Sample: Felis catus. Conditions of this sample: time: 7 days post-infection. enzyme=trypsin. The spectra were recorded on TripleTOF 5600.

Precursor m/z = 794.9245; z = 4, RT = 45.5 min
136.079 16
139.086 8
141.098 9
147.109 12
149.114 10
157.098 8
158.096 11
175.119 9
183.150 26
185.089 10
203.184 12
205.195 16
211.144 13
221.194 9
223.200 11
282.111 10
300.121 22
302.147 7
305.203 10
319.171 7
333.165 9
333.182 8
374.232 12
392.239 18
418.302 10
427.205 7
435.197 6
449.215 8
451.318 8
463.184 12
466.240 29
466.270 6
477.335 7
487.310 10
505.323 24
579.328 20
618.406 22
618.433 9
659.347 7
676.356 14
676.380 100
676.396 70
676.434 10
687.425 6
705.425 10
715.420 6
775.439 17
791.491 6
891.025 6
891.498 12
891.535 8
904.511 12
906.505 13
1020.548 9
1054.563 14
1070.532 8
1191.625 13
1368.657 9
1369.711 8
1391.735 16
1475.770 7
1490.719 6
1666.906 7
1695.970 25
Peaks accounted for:
ion	m/z
y1	175.119
y3	319.171
y4	466.240
y5	579.328
y6	676.380
y7	775.439
y8	906.505
y12	1368.657
b1	392.239
b2	505.323
b3	618.406
b6	891.498
b7	1020.548
b10	1695.970
b14^2+	1054.563
y3-NH3	302.147
y4-NH3	449.215
y6-NH3	659.347
b2-H2O	487.310
b4-H2O	687.425
a2	477.335
int. LP-CO	183.150
int. LP	211.144
int. PSD	300.121
int. PSDY	463.184
Peptide call: (itraq8)-SLLSGEEK(itraq8)ENLPSDYMVPIFSGR
Match probability: 0.99
Other possibilities: n/a
Modified residues: an iTRAQ 8-plex tag on the N-terminus and an iTRAQ 8-plex tag on K8 | Molecular formula: C127[13C]14H226N34[15N]2O44S | Intensity explained: 51% | Backbone bonds with an ion: 15 of 22 | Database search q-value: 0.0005 | Source protein: Myomesin 1 (MYOM1, A0ABI7WGJ8) | Residues: 125-147 | Organism: Felis catus